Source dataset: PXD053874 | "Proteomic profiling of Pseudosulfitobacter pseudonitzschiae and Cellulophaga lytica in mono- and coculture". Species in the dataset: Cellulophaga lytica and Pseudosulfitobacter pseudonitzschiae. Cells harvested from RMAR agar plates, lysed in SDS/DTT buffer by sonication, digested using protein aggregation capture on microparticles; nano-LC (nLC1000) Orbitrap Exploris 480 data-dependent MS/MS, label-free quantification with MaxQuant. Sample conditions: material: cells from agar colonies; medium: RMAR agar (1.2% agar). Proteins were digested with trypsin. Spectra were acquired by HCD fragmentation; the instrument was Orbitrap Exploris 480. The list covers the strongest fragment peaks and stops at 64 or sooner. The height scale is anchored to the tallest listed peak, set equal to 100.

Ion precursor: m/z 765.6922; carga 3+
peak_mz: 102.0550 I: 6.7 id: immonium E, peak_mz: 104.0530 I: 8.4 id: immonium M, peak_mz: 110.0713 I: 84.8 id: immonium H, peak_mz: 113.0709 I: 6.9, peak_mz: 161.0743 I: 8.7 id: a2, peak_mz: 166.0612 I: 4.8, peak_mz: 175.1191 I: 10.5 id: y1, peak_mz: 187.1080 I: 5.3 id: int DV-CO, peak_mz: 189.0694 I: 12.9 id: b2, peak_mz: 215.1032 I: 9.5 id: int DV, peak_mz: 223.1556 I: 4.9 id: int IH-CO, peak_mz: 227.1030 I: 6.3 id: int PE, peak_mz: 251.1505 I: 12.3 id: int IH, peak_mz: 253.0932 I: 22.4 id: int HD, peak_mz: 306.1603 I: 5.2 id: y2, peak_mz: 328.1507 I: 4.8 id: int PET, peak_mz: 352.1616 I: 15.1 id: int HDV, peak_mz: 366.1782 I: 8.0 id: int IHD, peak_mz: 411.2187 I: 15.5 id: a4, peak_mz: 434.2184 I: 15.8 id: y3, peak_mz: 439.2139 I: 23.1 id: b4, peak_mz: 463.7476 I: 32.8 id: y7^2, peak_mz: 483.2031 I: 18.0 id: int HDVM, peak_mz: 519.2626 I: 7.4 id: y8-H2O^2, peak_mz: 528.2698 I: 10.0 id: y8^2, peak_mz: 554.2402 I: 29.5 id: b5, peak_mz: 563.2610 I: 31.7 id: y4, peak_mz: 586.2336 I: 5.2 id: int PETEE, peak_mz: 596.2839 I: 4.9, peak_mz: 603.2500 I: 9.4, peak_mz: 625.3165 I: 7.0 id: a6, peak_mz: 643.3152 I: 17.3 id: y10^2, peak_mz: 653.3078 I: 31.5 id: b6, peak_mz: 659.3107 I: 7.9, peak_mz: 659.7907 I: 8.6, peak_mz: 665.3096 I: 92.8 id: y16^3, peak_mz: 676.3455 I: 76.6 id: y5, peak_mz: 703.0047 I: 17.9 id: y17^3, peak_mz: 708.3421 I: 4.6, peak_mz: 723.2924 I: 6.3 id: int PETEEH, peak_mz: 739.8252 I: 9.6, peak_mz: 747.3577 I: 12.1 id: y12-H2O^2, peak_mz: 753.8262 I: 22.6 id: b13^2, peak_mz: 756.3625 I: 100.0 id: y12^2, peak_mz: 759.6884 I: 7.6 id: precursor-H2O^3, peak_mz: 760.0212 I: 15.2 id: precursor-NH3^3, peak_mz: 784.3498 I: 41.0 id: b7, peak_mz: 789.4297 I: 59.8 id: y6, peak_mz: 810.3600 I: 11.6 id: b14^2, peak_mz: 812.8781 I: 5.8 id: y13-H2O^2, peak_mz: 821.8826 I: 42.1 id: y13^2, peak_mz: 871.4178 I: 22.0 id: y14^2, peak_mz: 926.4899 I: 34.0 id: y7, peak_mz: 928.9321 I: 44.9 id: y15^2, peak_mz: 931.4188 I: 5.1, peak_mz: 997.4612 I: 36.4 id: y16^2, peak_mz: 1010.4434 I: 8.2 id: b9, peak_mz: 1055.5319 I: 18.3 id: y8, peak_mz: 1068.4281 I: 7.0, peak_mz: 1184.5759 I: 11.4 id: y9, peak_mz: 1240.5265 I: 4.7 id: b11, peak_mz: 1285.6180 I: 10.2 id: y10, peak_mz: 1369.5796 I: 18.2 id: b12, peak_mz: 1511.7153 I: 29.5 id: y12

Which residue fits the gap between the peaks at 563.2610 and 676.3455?
The spacing comes out at 113.0845. That corresponds to leucine or isoleucine (L/I), residue mass 113.0841.

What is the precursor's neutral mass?
Evaluating 3 × (m/z − 1.00728) gives 2294.055 Da.

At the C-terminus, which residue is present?
Arginine [R].

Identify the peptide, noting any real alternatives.
GMIHDVMPETEEHLLEQMR, probability 99%